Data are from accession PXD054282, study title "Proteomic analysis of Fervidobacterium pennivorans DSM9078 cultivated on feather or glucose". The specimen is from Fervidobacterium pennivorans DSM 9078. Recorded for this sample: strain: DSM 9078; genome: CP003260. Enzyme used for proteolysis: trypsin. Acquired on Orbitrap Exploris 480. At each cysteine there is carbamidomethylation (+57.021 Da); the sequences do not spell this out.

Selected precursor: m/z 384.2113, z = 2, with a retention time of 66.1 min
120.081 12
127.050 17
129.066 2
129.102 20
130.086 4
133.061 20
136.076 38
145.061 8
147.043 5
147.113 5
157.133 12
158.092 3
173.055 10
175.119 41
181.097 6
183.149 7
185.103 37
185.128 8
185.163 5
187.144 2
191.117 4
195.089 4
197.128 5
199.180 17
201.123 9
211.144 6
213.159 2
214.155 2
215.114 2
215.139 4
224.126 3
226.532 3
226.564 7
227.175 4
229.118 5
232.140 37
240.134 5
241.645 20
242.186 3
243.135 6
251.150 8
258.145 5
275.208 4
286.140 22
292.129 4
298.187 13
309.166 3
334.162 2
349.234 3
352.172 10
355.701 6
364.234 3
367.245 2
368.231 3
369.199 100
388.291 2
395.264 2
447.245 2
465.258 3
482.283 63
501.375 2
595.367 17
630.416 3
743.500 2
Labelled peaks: 145.061: a2; 158.092: y1-NH3; 173.055: b2; 175.119: y1; 195.089: HG internal; 199.180: LL-CO internal; 201.123: DL-CO internal; 215.114: y2-NH3; 227.175: LL internal; 229.118: DL internal; 232.140: y2; 241.645: y4^2; 251.150: LH internal; 258.145: a3; 286.140: b3; 298.187: y5^2; 352.172: y3-NH3; 355.701: y6^2; 364.234: LLH internal; 369.199: y3; 465.258: y4-NH3; 482.283: y4; 595.367: y5
Match: GDLLHGR
Confidence: 99%
Mods: none
Formula: C32H54N12O10
Calculated mass: 766.4086 Da
Precursor error: -0.7 ppm
Intensity explained: 59%
Bonds covered: 6 of 6
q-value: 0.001
Species: Fervidobacterium pennivorans
Observed mass: 766.408 Da
Termini: one end was not made by the enzyme
Residues whose order the peaks leave open: none